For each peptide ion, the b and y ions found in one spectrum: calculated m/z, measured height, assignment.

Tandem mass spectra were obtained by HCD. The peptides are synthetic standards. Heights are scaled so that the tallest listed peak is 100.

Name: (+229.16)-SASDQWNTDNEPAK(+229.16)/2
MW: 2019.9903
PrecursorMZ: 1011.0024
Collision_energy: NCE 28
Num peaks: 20
317.202 6 b(1)
376.276 27 y(1)
388.239 11 b(2)
475.271 9 b(3)
544.366 100 y(3)
590.298 69 b(4)
673.408 14 y(4)
718.357 22 b(5)
787.451 55 y(5)
902.478 15 y(6)
904.436 18 b(6)
1018.479 14 b(7)
1117.569 17 y(8)
1119.527 8 b(8)
1234.554 38 b(9)
1303.648 9 y(9)
1348.597 9 b(10)
1431.707 31 y(10)
1477.639 35 b(11)
1645.729 7 b(13)

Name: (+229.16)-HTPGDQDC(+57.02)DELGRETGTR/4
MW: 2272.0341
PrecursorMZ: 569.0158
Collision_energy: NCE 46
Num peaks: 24
175.119 34 y(1)
184.118 20 b(1)^2+
234.642 6 b(2)^2+
276.167 3 y(2)
311.679 5 b(4)^2+
333.188 11 y(3)
360.193 25 y(6)^2+
367.229 100 b(1)
369.193 9 b(5)^2+
388.704 14 y(7)^2+
434.236 25 y(4)
445.246 30 y(8)^2+
468.277 50 b(2)
509.767 43 y(9)^2+
563.278 16 y(5)
567.281 11 y(10)^2+
622.351 5 b(4)
647.296 27 y(11)^2+
704.810 9 y(12)^2+
719.379 4 y(6)
737.378 8 b(5)
768.839 5 y(13)^2+
854.863 5 y(15)^2+
903.390 2 y(16)^2+

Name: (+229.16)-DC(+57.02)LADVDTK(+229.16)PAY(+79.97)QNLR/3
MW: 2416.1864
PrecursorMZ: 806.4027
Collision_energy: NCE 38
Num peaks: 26
175.119 57 y(1)
288.203 13 y(2)
345.197 46 b(1)
402.246 9 y(3)
505.228 32 b(2)
530.305 8 y(4)
618.312 27 b(3)
649.845 11 y(8)^2+
689.349 26 b(4)
700.368 90 y(9)^2+
738.892 83 b(9)^2+
757.882 8 y(10)^2+
773.334 5 y(5)
804.376 100 b(5)
807.416 40 y(11)^2+
844.371 8 y(6)
864.930 5 y(12)^2+
900.448 9 y(13)^2+
903.444 21 b(6)
941.424 91 y(7)
944.452 11 b(12)^2+
1008.481 6 b(13)^2+
1018.471 71 b(7)
1065.503 9 b(14)^2+
1119.519 7 b(8)
1122.045 14 b(15)^2+